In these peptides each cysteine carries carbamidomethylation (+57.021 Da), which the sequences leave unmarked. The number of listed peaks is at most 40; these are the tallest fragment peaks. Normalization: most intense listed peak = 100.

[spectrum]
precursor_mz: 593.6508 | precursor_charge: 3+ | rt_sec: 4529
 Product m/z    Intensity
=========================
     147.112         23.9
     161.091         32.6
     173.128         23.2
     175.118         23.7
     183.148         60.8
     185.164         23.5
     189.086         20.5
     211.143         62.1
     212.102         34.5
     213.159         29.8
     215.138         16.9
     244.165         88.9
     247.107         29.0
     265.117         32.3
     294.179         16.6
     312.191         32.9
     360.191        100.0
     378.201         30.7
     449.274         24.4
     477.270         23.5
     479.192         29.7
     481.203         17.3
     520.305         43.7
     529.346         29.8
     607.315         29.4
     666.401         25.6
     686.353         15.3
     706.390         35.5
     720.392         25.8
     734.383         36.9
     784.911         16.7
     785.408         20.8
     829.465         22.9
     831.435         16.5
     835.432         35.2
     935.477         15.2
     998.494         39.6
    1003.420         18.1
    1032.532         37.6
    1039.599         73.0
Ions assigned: 175.118: y1 +R; 529.346: y5; 666.401: y6 +H; 829.465: y7 +Y; 1039.599: y9 +PL; 520.305: y9++; 734.383: y13++; 784.911: y14++ +T; 211.143: b2 +PL; 312.191: b3 +T; 294.179: b3-H2O; 183.148: a2; 785.408: y14++ iso1
Candidate sequences:
  PLTPDSEPLYHAVIAR, probability 0.90
Monoisotopic mass: 1777.9363 Da
Precursor mass error: -3.2 ppm
Explained intensity: 35%
Cleavages seen: 7 of 15
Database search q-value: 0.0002
Protein match: Arylsulfatase D (ARSD, P51689)
Position in protein: 528-543
Protein's organism: Homo sapiens
Residues the ladder does not order: P1-L2, P4-E7, P8-L9, A12-A15

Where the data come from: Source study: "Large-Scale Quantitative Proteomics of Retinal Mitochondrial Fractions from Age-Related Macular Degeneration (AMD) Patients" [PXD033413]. Taxonomy: Homo sapiens. Conditions of this sample: material: retinal pigment epithelium, organelle-enriched fraction; clinical group: no AMD (Minnesota Grading System stage 1). The protease used was trypsin. For these measurements the instrument was Orbitrap Fusion Lumos.